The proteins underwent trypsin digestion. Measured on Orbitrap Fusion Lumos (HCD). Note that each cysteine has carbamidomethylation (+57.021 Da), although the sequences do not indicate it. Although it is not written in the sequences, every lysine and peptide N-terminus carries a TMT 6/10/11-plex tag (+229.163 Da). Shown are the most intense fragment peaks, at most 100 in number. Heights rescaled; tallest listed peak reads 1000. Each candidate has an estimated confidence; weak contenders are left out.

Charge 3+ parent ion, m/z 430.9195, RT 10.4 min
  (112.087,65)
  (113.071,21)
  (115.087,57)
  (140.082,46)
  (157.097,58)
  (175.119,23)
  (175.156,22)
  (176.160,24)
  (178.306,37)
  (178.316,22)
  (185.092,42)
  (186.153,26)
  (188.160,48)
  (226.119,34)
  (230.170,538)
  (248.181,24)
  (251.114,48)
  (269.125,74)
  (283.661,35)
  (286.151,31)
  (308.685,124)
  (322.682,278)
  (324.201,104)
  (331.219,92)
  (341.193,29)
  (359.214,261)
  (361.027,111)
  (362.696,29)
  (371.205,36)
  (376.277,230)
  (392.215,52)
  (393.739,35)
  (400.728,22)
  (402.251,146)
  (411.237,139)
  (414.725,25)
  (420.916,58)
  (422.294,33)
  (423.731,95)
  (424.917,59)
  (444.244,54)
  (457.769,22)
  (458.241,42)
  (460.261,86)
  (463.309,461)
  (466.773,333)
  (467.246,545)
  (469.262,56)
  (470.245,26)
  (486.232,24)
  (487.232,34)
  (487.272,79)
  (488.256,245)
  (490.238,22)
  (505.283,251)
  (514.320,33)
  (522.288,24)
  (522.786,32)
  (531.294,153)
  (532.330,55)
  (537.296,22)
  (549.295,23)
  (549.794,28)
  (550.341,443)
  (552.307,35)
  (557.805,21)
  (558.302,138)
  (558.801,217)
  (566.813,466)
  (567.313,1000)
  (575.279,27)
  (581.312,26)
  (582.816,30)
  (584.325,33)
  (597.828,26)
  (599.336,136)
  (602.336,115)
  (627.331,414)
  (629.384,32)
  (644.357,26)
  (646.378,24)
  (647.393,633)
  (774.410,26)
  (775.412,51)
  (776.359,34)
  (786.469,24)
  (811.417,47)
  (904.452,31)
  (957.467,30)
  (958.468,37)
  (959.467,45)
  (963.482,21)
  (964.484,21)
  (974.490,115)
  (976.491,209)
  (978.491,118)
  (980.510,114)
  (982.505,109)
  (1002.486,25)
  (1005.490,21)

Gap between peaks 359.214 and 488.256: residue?
The gap amounts to 129.042; the matching residue is glutamate (E) at residue mass 129.043.

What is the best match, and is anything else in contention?
1) EERPSSK (very strong, 99%)

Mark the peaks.
647.393 (y4); 230.170 (tag ion); 463.309 (y2); 550.341 (y3); 627.331 (b3-NH3); 466.773 (y6++); 322.682 (b3++); 359.214 (b1); 488.256 (b2); 376.277 (y1); 402.251 (y5++); 324.201 (y4++); 331.219 (a1); 460.261 (a2); 112.087 (imm. R-NH3); 424.917 (precursor-H2O+++); 532.330 (y3-H2O); 811.417 (b5-NH3); 458.241 (b6++); 371.205 (b4++); 393.739 (y5-NH3++); 629.384 (y4-H2O); 362.696 (b4-NH3++); 341.193 (RPS internal); 470.245 (b2-H2O); 644.357 (b3); 414.725 (b5++); 786.469 (y5-NH3); 457.769 (y6-H2O++)

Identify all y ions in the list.
y1, y2, y3, y4, y5 and y6.

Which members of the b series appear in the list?
b1, b2, b3, b4, b5 and b6.

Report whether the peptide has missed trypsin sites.
Zero.

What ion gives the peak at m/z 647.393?
The ion at m/z 647.393 is y4, corresponding to the last 4 residues (PSSK), charge 1+.